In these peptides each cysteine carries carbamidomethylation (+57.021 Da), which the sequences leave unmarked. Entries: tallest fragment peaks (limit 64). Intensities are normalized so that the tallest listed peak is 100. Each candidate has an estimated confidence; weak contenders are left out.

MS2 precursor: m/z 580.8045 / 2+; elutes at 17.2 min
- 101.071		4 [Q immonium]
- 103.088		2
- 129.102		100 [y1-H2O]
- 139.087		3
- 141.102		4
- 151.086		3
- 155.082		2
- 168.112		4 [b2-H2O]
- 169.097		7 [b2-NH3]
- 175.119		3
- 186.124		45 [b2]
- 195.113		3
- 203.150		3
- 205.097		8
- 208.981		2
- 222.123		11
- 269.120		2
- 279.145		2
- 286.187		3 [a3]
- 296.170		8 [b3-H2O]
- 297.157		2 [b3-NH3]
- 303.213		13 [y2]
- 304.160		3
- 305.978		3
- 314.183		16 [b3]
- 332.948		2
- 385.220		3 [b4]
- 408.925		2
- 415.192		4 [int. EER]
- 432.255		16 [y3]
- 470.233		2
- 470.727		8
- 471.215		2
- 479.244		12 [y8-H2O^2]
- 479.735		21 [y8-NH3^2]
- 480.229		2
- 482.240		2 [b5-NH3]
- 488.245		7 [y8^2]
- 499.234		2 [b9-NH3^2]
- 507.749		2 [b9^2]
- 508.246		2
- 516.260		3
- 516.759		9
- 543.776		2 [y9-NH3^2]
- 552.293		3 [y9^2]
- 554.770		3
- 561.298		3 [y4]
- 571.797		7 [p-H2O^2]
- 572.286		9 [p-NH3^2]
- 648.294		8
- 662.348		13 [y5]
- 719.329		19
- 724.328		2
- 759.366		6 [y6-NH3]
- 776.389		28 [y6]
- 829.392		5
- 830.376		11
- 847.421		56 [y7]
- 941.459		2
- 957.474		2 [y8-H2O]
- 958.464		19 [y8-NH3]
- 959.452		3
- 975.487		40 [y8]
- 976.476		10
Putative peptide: GKQANTEERK, very strong, 99%
Modifications: none | Error: -0.1 ppm | Matched intensity: 76% | Backbone bonds with an ion: 9 of 9 | Source protein: Gelsolin (GSN, P06396) | Position in protein: 347-356 | Species: Homo sapiens

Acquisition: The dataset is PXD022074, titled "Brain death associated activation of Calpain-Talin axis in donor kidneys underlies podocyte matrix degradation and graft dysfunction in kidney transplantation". This sample is of Homo sapiens origin. The sample: run type: fraction series; material: kidney cortex biopsy, pooled; fraction: gel slice 09. The digest was prepared with trypsin. Note that the instrument was Q Exactive HF.